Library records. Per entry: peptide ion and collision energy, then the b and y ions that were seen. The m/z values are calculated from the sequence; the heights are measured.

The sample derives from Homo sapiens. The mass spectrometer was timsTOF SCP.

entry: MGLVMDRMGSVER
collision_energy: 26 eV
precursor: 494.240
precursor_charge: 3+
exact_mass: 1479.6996
MZ: [302.153, 401.222, 417.716, 475.230, 490.262, 540.750, 547.283, 590.284, 646.826, 675.337, 678.324, 803.390]
rel_int: [23, 3, 36, 24, 25, 29, 30, 39, 30, 100, 23, 11]
assignment: ["b3", "b4", "y7++", "y8++", "y4", "y9++", "y5", "y10++", "y11++", "y12++", "y6", "b7"]

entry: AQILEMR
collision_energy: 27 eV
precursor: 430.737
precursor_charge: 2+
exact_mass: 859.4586
MZ: [306.159, 313.187, 435.202, 548.286, 661.370, 789.429]
rel_int: [31, 21, 47, 14, 100, 25]
assignment: ["y2", "b3", "y3", "y4", "y5", "y6"]

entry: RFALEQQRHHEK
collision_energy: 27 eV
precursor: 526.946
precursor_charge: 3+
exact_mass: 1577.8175
MZ: [276.155, 375.214, 413.214, 481.749, 488.298, 515.283, 546.271, 550.273, 583.812, 617.341, 638.331, 652.342, 706.374, 711.865, 716.863, 834.433]
rel_int: [54, 54, 56, 88, 78, 25, 55, 9, 55, 75, 100, 73, 51, 53, 98, 45]
assignment: ["y2", "b3", "y3", "y7++", "b4", "b8++", "y8++", "y4", "b9++", "b5", "y10++", "b10++", "y5", "y11++", "b11++", "y6"]

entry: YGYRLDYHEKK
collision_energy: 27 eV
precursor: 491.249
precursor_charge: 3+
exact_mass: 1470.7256
MZ: [275.208, 352.690, 404.250, 541.309, 626.328, 654.838, 663.317, 704.373, 768.367, 931.431, 1068.490]
rel_int: [85, 100, 51, 21, 44, 85, 58, 56, 36, 64, 42]
assignment: ["y2", "y5++", "y3", "y4", "y9++", "y10++", "b10++", "y5", "b6", "b7", "b8"]

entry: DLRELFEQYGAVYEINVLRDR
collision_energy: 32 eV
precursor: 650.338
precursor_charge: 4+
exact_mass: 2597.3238
MZ: [280.169, 452.232, 589.320, 627.346, 638.854, 702.883, 774.414, 784.415, 885.526, 903.457, 1031.516]
rel_int: [7, 7, 100, 67, 60, 92, 95, 86, 49, 67, 50]
assignment: ["y4++", "b7++", "y9++", "b5", "y10++", "y12++", "b6", "y13++", "y7", "b7", "b8"]

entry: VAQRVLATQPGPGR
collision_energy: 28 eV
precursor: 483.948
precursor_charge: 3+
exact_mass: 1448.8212
MZ: [299.171, 329.193, 334.216, 369.735, 386.215, 420.259, 455.272, 483.267, 484.288, 554.341, 609.851, 611.326, 640.365, 667.425, 675.884, 712.374, 738.462, 783.411, 839.510, 967.568]
rel_int: [16, 27, 24, 23, 39, 38, 26, 100, 19, 49, 33, 26, 23, 49, 40, 17, 19, 17, 19, 19]
assignment: ["b3", "y3", "b6++", "b7++", "y4", "b8++", "b4", "y5", "b9++", "b5", "b12++", "y6", "y12++", "b6", "y13++", "y7", "b7", "y8", "b8", "b9"]

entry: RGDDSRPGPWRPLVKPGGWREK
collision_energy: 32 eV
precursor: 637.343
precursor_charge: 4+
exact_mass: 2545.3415
MZ: [329.157, 344.162, 415.219, 432.257, 444.184, 479.267, 531.216, 618.336, 633.870, 675.357, 687.317, 732.379, 795.418, 829.432, 930.523]
rel_int: [44, 100, 94, 77, 99, 72, 36, 49, 62, 46, 28, 5, 32, 46, 53]
assignment: ["b3", "b6++", "y7++", "y3", "b4", "y8++", "b5", "y4", "y11++", "y5", "b6", "y6", "b14++", "y7", "y16++"]

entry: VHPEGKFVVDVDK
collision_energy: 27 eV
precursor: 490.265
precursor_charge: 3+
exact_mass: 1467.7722
MZ: [237.135, 361.208, 463.230, 476.235, 520.251, 575.304, 616.830, 648.346, 674.372, 795.415, 821.440, 949.535, 1135.599]
rel_int: [47, 61, 43, 67, 62, 38, 100, 21, 53, 53, 38, 28, 21]
assignment: ["b2", "y3", "b4", "y4", "b5", "y5", "y11++", "b6", "y6", "b7", "y7", "y8", "y10"]

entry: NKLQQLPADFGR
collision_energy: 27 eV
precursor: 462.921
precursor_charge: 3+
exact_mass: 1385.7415
MZ: [243.145, 331.666, 356.229, 379.209, 484.288, 494.236, 565.273, 612.346, 662.326, 775.410]
rel_int: [73, 74, 46, 52, 100, 38, 98, 48, 71, 48]
assignment: ["b2", "y6++", "b3", "y3", "b4", "y4", "y5", "b5", "y6", "y7"]

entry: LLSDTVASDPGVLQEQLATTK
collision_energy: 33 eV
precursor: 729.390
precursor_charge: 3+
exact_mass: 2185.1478
MZ: [227.175, 349.208, 530.282, 629.350, 642.862, 661.388, 700.388, 743.891, 790.430, 918.489, 1031.573, 1056.521, 1187.663]
rel_int: [67, 75, 96, 57, 100, 83, 68, 91, 63, 74, 42, 43, 54]
assignment: ["b2", "y3", "b5", "b6", "y12++", "y6", "b7", "y14++", "y7", "y8", "y9", "b11", "y11"]